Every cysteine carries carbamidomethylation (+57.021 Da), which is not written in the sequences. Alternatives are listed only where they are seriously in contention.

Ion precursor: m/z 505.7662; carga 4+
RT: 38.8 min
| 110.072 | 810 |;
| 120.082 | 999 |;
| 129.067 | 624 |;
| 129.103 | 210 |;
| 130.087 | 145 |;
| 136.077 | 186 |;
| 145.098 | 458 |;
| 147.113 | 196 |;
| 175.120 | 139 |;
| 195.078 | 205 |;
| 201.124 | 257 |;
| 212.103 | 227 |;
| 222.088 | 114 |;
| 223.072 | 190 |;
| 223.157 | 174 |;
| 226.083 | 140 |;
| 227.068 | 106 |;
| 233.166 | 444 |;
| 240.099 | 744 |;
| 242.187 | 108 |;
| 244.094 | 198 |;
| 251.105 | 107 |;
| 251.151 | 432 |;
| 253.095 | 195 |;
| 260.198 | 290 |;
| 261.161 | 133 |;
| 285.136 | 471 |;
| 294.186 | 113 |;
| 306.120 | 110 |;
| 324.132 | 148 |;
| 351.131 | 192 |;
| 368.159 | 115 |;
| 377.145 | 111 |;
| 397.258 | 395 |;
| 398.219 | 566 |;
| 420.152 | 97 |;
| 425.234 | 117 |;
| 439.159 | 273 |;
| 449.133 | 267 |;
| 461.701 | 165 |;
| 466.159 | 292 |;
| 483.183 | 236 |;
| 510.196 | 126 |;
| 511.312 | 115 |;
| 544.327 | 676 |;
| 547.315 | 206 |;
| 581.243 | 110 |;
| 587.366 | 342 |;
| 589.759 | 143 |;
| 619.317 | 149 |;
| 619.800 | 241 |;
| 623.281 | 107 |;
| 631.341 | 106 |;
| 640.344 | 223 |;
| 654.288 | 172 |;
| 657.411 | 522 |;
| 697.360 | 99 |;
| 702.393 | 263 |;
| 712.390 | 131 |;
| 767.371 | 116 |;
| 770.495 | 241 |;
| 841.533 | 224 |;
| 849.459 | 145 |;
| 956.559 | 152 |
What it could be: {"QQQDLKADHDALLFHLK": "90%"}
Mods: none
Elemental formula: C90H142N26O27
Backbone bonds with an ion: 11 of 16
Species: Homo sapiens
Precursor neutral mass: 2019.036 Da
Peak labels:
| 110.072 | 810 | = imm. H;
| 120.082 | 999 | = imm. F;
| 129.067 | 624 | = ?;
| 129.103 | 210 | = y1-H2O+;
| 130.087 | 145 | = y1-NH3+;
| 136.077 | 186 | = ?;
| 145.098 | 458 | = ?;
| 147.113 | 196 | = y1+;
| 175.120 | 139 | = ?;
| 195.078 | 205 | = ?;
| 201.124 | 257 | = ?;
| 212.103 | 227 | = ?;
| 222.088 | 114 | = ?;
| 223.072 | 190 | = ?;
| 223.157 | 174 | = ?;
| 226.083 | 140 | = ?;
| 227.068 | 106 | = ?;
| 233.166 | 444 | = ?;
| 240.099 | 744 | = b2-NH3+;
| 242.187 | 108 | = y2-H2O+;
| 244.094 | 198 | = ?;
| 251.105 | 107 | = ?;
| 251.151 | 432 | = ?;
| 253.095 | 195 | = ?;
| 260.198 | 290 | = y2+;
| 261.161 | 133 | = ?;
| 285.136 | 471 | = ?;
| 294.186 | 113 | = ?;
| 306.120 | 110 | = ?;
| 324.132 | 148 | = ADH internal;
| 351.131 | 192 | = ?;
| 368.159 | 115 | = b3-NH3+;
| 377.145 | 111 | = ?;
| 397.258 | 395 | = y3+;
| 398.219 | 566 | = LFH internal;
| 420.152 | 97 | = ?;
| 425.234 | 117 | = ?;
| 439.159 | 273 | = ADHD internal;
| 449.133 | 267 | = ?;
| 461.701 | 165 | = ?;
| 466.159 | 292 | = ?;
| 483.183 | 236 | = b4-NH3+;
| 510.196 | 126 | = ?;
| 511.312 | 115 | = ?;
| 544.327 | 676 | = y4+;
| 547.315 | 206 | = y9++;
| 581.243 | 110 | = ?;
| 587.366 | 342 | = ?;
| 589.759 | 143 | = ?;
| 619.317 | 149 | = ?;
| 619.800 | 241 | = ?;
| 623.281 | 107 | = ?;
| 631.341 | 106 | = y16+++;
| 640.344 | 223 | = y11++;
| 654.288 | 172 | = ?;
| 657.411 | 522 | = y5+;
| 697.360 | 99 | = ?;
| 702.393 | 263 | = ?;
| 712.390 | 131 | = ?;
| 767.371 | 116 | = ?;
| 770.495 | 241 | = y6+;
| 841.533 | 224 | = y7+;
| 849.459 | 145 | = ?;
| 956.559 | 152 | = y8+

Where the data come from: The sample was obtained from Homo sapiens. Cleaved with trypsin. These are HCD spectra.